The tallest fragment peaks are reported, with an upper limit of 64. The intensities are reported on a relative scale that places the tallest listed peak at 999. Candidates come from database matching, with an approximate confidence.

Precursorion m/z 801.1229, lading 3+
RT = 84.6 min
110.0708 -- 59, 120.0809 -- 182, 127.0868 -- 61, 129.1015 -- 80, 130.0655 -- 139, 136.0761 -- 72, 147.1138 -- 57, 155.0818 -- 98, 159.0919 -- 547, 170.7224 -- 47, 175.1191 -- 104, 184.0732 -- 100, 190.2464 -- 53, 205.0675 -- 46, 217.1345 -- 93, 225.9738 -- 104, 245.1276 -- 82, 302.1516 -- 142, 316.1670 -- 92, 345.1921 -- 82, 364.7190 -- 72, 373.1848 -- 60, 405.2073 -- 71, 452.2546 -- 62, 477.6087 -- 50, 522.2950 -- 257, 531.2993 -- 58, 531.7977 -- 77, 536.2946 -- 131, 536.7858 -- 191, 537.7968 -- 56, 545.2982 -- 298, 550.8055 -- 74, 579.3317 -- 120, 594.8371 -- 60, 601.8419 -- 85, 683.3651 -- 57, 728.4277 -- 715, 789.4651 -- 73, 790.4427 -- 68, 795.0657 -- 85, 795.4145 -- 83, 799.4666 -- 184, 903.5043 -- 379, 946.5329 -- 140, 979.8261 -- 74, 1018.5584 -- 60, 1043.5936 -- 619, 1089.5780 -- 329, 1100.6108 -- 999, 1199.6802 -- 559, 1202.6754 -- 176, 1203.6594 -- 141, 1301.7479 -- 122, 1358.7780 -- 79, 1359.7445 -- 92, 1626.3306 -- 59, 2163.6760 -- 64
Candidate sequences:
* LLHNTPLNWLVGPFAPLLTER, near certain
PTMs: none | Molecular formula: C114H177N29O28 | Theoretical neutral mass: 2400.3318 Da | Precursor mass error: +6.3 ppm | Intensity explained: 80% | Backbone bonds with an ion: 12 of 20 | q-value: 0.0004 | Neutral mass: 2400.347 Da | Specificity: one end was not made by the enzyme | Residues whose order the peaks leave open: L1-T5, P6-L7, P16-L18, T19-E20
Peaks accounted for:
110.0708,Imm-H
120.0809,Imm-F
127.0868,GP-CO internal
155.0818,GP internal
159.0919,Imm-W
175.1191,y1
217.1345,PF-CO internal
245.1276,PF internal
302.1516,GPF internal
316.1670,PFA internal
364.7190,y6^2
373.1848,GPFA internal
405.2073,y3
452.2546,b8^2
522.2950,y9^2
536.2946,b9-H2O^2
536.7858,b9-NH3^2
545.2982,b9^2
550.8055,y10^2
579.3317,b5
601.8419,b10^2
728.4277,y6
789.4651,b7
799.4666,y7
903.5043,b8
946.5329,y8
1043.5936,y9
1089.5780,b9
1100.6108,y10
1199.6802,y11
1202.6754,b10
1301.7479,b11
1358.7780,b12

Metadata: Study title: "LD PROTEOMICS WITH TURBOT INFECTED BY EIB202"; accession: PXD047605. The sample was prepared from Scophthalmus maximus. Liver homogenised in sucrose buffer, lipid droplets purified by ultracentrifugation and washing, proteins extracted; 4D label-free LC-MS/MS on Q Exactive HF. The enzyme used for digestion was trypsin. Instrument and fragmentation method: Q Exactive HF, HCD.